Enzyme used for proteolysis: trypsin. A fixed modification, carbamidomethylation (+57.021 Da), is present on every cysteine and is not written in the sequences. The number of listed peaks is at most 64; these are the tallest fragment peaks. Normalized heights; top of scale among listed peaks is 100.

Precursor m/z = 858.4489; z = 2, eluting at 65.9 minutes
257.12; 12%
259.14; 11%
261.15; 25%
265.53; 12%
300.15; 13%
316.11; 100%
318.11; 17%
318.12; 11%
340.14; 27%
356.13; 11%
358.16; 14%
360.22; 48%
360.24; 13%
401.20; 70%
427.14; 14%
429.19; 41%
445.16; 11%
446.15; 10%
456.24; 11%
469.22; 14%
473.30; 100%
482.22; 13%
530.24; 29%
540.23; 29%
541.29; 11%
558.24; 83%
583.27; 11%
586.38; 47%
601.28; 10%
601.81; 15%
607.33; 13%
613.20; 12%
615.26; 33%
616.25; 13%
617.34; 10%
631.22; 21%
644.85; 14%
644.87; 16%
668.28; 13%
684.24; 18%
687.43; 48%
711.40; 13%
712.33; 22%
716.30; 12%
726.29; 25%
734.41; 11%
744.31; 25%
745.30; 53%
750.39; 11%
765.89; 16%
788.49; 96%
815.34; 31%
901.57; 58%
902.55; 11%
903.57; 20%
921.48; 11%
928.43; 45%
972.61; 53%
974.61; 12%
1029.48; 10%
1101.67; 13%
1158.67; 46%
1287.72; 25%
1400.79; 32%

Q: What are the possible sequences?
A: AEDIEGEALTTLVINK
ID confidence: near certain

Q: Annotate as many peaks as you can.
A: y4 = 473.30, b3 = 316.11, y7 = 788.49, b5 = 558.24, y8 = 901.57, y9 = 972.61, y6 = 687.43, y5 = 586.38, y11 = 1158.67, b9 = 928.43, b6 = 615.26, y13 = 1400.79, b8 = 815.34, b5-H2O = 540.23, y2 = 261.15, b7-H2O = 726.29, b7 = 744.31, y12 = 1287.72, internal EDI = 358.16, y10 = 1101.67, b10 = 1029.48

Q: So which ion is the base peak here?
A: m/z 473.30 = y4; the last 4 residues (VINK), charge 1+.

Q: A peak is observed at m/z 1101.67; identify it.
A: The ion at m/z 1101.67 is y10, corresponding to the last 10 residues (EALTTLVINK), charge 1+.